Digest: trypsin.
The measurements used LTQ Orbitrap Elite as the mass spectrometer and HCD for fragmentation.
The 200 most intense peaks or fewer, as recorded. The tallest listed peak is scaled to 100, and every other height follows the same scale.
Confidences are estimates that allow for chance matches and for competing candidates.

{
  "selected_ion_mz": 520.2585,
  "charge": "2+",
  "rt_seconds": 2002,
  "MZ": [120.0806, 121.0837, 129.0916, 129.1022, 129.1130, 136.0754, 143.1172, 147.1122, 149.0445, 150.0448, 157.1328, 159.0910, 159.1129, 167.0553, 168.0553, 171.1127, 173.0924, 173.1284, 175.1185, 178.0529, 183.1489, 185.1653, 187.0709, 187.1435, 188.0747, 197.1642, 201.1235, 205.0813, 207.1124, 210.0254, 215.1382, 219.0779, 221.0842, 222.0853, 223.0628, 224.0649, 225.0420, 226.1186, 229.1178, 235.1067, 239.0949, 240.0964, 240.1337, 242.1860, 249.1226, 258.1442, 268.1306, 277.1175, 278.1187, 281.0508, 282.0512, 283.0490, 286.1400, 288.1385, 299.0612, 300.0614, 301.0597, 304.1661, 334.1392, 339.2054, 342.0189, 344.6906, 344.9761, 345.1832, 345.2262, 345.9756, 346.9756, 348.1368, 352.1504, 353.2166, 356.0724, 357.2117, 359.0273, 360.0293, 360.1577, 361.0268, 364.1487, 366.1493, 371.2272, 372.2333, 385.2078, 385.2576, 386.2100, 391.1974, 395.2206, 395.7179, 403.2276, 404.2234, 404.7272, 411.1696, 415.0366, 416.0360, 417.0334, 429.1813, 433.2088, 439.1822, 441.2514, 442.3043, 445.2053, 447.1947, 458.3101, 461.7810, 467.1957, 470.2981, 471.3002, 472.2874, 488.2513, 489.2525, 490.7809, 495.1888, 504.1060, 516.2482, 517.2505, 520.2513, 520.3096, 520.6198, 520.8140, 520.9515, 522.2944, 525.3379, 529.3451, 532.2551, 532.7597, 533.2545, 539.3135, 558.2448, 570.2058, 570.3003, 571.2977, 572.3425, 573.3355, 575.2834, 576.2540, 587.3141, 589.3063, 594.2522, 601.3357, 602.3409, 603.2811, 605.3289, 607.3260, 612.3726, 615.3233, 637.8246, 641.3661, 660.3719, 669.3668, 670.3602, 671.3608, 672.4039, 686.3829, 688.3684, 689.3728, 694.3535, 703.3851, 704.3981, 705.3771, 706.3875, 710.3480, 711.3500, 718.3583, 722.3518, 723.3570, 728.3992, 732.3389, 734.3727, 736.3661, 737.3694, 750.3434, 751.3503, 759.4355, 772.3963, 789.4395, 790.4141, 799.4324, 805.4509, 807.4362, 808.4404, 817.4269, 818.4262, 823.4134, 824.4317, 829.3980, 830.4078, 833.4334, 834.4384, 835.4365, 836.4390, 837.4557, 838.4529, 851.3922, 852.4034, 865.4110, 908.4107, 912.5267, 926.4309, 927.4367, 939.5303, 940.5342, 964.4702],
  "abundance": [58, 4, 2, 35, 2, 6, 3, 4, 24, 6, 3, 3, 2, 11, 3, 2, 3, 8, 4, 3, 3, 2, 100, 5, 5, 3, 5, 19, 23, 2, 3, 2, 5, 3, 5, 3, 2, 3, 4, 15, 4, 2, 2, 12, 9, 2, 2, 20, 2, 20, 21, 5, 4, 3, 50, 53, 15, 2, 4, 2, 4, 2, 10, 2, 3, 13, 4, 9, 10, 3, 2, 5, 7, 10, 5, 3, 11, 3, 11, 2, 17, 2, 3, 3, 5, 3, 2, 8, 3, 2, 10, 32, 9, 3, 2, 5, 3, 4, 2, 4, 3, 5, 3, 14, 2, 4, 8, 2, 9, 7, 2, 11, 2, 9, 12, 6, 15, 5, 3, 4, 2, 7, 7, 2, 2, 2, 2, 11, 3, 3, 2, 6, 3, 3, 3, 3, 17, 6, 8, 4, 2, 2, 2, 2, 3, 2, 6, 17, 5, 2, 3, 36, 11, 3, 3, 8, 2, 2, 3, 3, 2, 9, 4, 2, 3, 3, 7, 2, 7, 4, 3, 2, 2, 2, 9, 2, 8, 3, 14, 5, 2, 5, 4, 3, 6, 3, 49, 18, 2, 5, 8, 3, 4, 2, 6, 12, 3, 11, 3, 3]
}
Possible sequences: {"IKEVMSFEG": 0.99}
Mods: none
Elemental formula: C46H74N10O15S
Error: -3.0 ppm
Matched intensity: 36%
Bond coverage: 8 of 8
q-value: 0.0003
Measured neutral mass: 1038.502 Da
Explained peaks:
- 120.0806: immonium F
- 121.0837: immonium F M+1
- 187.0709: y2-H2O
- 188.0747: y2-H2O M+1
- 205.0813: y2
- 242.1860: b2
- 334.1392: y3-H2O
- 344.6906: b6++
- 348.1368: internal MSF-H2O
- 352.1504: y3
- 353.2166: b3-H2O
- 357.2117: internal KEV
- 360.1577: internal EVM
- 364.1487: internal SFE
- 366.1493: internal MSF
- 371.2272: b3
- 372.2333: b3 M+1
- 439.1822: y4
- 442.3043: a4
- 470.2981: b4
- 471.3002: b4 M+1
- 488.2513: internal KEVM
- 489.2525: internal KEVM M+1
- 495.1888: internal MSFE
- 601.3357: b5
- 602.3409: b5 M+1
- 660.3719: a6
- 670.3602: b6-H2O
- 671.3608: b6-H2O M+1
- 688.3684: b6
- 689.3728: b6 M+1
- 807.4362: a7
- 808.4404: a7 M+1
- 817.4269: b7-H2O
- 818.4262: b7-H2O M+1
- 835.4365: b7
- 836.4390: b7 M+1
- 908.4107: y8-H2O
- 926.4309: y8
- 927.4367: y8 M+1
- 964.4702: b8